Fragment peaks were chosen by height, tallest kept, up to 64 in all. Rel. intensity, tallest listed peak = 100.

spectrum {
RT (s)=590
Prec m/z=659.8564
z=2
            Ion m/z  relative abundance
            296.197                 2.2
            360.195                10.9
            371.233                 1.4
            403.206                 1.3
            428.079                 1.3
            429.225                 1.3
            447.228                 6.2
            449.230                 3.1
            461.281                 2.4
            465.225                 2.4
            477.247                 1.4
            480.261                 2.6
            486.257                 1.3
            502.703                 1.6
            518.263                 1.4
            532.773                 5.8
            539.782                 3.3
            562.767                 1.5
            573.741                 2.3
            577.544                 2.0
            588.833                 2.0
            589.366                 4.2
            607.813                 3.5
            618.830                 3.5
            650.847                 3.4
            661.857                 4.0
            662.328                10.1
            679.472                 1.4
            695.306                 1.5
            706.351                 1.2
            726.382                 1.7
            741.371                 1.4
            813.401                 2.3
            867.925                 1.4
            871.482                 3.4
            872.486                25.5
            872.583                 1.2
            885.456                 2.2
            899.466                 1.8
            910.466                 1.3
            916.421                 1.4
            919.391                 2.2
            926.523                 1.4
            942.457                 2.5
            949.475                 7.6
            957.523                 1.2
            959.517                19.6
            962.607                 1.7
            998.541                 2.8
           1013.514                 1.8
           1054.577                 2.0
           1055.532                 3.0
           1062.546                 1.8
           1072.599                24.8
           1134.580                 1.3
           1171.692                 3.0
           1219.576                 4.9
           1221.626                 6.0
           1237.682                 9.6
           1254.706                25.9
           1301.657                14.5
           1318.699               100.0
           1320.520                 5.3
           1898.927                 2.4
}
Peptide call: M[Oxidation]VLSPADKTNVK
Match probability: 90%
Elemental formula: C56H99N15O19S | Calculated mass: 1317.6962 Da | Precursor mass error: +1.5 ppm | Explained intensity: 53% | Backbone bonds with an ion: 4 of 11 | Protein's organism: Homo sapiens
Fragment matches: 296.197 (b3-CH4SO) | 360.195 (b3) | 447.228 (b4) | 480.261 (y9++) | 589.366 (y5) | 650.847 (precursor-H2O++) | 872.486 (y8) | 942.457 (b9-NH3) | 959.517 (y9) | 1072.599 (y10) | 1318.699 (precursor)

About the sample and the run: The material is from Homo sapiens. Leaflet tissue homogenised in T-PER with protease inhibitors, acetone precipitation, urea, DTT/iodoacetamide, trypsin digestion, C18 ZipTip desalting; nanoUHPLC C18 (Bruker Fifteen column), timsTOF Pro DDA-PASEF, positive mode. The protease here was trypsin.